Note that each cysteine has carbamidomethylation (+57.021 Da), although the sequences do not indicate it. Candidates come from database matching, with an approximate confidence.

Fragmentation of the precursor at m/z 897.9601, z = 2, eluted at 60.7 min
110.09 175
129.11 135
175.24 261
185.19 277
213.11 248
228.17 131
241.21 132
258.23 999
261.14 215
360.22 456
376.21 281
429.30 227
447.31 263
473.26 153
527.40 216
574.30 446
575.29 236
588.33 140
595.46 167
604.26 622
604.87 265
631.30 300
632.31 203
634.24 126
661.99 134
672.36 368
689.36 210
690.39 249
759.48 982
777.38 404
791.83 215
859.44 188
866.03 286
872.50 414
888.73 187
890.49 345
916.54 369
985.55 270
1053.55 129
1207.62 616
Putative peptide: LVM[Oxidation]LDPGHGGIDTGAIGR 0.99
Modified residues: oxidation on M3
Explained intensity: 47%
Bond coverage: 10 of 17
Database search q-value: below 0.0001
Peak assignments: imm(H) 110.09 | y(1) 175.24 | a(2) 185.19 | b(2) 213.11 | b(3) 360.22 | y(5) or b(4) 473.26 | y(11)²⁺ 527.40 | y(6) 574.30 | b(5) 588.33 | y(13)-H2O²⁺ 595.46 | y(13)²⁺ 604.26 | y(14)²⁺ or b(13)²⁺ 661.99 | y(7)-NH3 672.36 | y(7) 689.36 | b(14)²⁺ 690.39 | y(16)²⁺ 791.83 | y(9) 859.44 | y(10) 916.54 | y(11) 1053.55 | y(13) 1207.62

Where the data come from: Proteolytic enzyme: trypsin. Instrument = Orbitrap Fusion Lumos. Low-resolution MS/MS; allow 0.5 m/z on fragment masses.